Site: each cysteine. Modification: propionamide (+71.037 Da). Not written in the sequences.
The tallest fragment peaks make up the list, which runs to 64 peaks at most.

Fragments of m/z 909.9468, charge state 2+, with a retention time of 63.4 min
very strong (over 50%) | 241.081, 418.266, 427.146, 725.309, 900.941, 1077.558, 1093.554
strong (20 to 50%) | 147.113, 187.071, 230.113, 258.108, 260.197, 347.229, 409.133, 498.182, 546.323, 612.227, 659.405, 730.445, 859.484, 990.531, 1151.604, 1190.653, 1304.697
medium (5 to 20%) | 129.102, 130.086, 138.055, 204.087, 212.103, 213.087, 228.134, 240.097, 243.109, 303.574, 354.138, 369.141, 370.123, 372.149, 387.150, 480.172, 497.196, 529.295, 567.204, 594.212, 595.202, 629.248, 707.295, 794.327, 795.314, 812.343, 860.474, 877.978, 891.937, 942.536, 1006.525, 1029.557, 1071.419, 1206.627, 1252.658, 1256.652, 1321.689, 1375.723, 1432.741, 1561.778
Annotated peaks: 147.113 [y1] | 260.197 [y2] | 347.229 [y3] | 418.266 [y4] | 546.323 [y5] | 659.405 [y6] | 730.445 [y7] | 859.484 [y8] | 990.531 [y9] | 1077.558 [y10] | 1190.653 [y11] | 1304.697 [y12] | 1375.723 [y13] | 1432.741 [y14] | 1561.778 [y15] | 258.108 [b2] | 387.150 [b3] | 629.248 [b6] | 129.102 [y1-H2O] | 130.086 [y1-NH3] | 529.295 [y5-NH3] | 240.097 [b2-H2O] | 241.081 [b2-NH3] | 369.141 [b3-H2O] | 370.123 [b3-NH3] | 427.146 [b4-NH3] | 497.196 [b5-H2O] | 498.182 [b5-NH3] | 612.227 [b6-NH3] | 725.309 [b7-NH3] | 812.343 [b8-NH3] | 230.113 [a2] | 900.941 [prec-H2O++] | 187.071 [internal EG] | 228.134 [internal NL] | 243.109 [internal GAN] | 372.149 [internal EGAN]
Top hit: QEEGANLSMEALQASLK
Probability correct: 0.99
Mods: none
Intensity explained: 76%
Backbone bonds with an ion: 15 of 16
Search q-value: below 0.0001
Protein match: Solute carrier family 22 member 6 (SLC22A6, Q864Z3)
Organism: Bos taurus
Observed mass: 1817.879 Da
Stretches of unproven order: Q1-E2

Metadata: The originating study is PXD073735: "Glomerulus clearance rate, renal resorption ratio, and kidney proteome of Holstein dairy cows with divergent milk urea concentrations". The sample was prepared from Bos taurus. Cleaved with trypsin. Instrument for these spectra: Q Exactive HF.